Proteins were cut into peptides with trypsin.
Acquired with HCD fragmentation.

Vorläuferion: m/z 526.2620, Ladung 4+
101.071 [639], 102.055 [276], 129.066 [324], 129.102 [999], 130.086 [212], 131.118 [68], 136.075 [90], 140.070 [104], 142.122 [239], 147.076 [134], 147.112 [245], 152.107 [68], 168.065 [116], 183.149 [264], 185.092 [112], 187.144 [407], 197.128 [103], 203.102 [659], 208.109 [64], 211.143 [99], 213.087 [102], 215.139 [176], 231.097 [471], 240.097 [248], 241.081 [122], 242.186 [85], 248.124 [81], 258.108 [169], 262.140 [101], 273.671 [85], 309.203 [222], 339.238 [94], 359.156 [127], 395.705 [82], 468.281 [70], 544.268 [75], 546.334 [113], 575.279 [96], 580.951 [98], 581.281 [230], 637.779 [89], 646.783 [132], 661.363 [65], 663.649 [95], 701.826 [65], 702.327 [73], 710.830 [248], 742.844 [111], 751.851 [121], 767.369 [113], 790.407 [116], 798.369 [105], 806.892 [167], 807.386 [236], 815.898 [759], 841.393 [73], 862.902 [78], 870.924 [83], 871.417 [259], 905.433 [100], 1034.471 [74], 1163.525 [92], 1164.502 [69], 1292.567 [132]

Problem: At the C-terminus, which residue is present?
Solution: K (lysine).

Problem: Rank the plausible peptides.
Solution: ITEQPLKEEEDEDRKN[Deamidated]K, probability 99%

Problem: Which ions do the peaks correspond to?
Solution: {"imm Q": 101.071, "imm E": 102.055, "y1-H2O": 129.102, "y1-NH3": 130.086, "y1": 147.112, "a2": 187.144, "b2-H2O": 197.128, "b2": 215.139, "y2": 262.140, "y4++": 273.671, "int. PLK": 339.238, "int. TEQ": 359.156, "y6++": 395.705, "int. PLKE": 468.281, "y13+++": 544.268, "y4": 546.334, "y10-H2O++": 637.779, "y10++": 646.783, "y5": 661.363, "y16+++": 663.649, "y11-H2O++": 701.826, "y11-H2O++ M+1": 702.327, "y11++": 710.830, "y12++": 767.369, "y6": 790.407, "y13-H2O++": 806.892, "y13-NH3++": 807.386, "y13++": 815.898, "y14-H2O++": 870.924, "y14-NH3++": 871.417, "y7": 905.433, "y8": 1034.471, "y9": 1163.525, "y10": 1292.567}

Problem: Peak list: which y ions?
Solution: y1, y2, y4, y5, y6, y7, y8, y9, y10, y11, y12, y13 and y16.